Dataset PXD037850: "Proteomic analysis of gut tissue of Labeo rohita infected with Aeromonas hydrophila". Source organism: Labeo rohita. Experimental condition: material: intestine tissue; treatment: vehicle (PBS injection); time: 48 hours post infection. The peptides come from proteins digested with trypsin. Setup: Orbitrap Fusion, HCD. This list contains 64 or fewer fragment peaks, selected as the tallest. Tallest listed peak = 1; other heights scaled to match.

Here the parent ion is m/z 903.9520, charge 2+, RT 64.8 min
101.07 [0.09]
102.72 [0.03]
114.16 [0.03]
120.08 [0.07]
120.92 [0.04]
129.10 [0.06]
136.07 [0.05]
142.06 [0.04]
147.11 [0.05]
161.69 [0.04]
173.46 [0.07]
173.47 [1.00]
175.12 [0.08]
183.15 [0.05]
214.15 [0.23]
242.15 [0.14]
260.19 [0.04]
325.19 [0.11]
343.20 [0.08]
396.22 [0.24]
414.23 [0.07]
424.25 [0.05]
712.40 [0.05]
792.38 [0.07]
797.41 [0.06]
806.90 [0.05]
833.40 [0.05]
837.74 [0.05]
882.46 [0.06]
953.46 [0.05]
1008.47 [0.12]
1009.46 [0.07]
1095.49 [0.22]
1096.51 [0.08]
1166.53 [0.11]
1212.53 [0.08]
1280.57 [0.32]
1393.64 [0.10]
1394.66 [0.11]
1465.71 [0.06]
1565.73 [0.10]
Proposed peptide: (cam)-ALTALNASTDFQENVR, probability 0.70
Ion assignments:
ion	m/z
y11	1280.57
b4-H2O	396.22
a2	214.15
y9	1095.49
b2	242.15
y8	1008.47
y10	1166.53
b3-H2O	325.19
y12	1393.64
y14	1565.73
a1	101.07
b3	343.20
y1	175.12
y6	792.38
b4	414.23
F immonium	120.08
b9-H2O	882.46
b7	712.40